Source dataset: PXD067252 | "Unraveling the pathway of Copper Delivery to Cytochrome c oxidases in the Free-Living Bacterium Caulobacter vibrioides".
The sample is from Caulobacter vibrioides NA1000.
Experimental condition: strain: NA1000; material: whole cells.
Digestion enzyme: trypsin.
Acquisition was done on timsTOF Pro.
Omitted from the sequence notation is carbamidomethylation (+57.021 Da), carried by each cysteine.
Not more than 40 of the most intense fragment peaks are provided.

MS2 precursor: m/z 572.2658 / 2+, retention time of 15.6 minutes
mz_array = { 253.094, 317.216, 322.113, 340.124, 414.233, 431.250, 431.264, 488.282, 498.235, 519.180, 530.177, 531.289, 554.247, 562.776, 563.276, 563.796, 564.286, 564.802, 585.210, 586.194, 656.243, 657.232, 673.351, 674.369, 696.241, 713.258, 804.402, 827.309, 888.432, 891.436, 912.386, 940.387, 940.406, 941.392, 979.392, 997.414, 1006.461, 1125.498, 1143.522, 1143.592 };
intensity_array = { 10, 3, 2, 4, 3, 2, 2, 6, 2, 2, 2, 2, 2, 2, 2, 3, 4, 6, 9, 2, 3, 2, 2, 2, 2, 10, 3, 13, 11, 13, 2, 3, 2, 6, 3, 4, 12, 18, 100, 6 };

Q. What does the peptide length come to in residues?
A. 11 amino acid residues.

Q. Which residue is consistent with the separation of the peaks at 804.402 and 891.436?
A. Measured gap 87.034 versus residue mass 87.032: a match to serine (S).

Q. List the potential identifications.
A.
1. HDSMNAGNLGK (high)

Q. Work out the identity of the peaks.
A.
1143.522  precursor
827.309  b8
891.436  y9
1006.461  y10
713.258  b7
253.094  b2
585.210  b5
488.282  y5
340.124  b3
997.414  b10
804.402  y8
940.387  b9
656.243  b6
414.233  y4-17
979.392  b10-18
317.216  y3
696.241  b7-17
431.264  y4
673.351  y7
322.113  b3-18

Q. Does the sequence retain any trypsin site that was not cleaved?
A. Zero.

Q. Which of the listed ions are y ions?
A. y3, y4, y5, y7, y8, y9 and y10.

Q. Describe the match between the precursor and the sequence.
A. By calculation the m/z is 572.2642, which means an error of +2.8 ppm.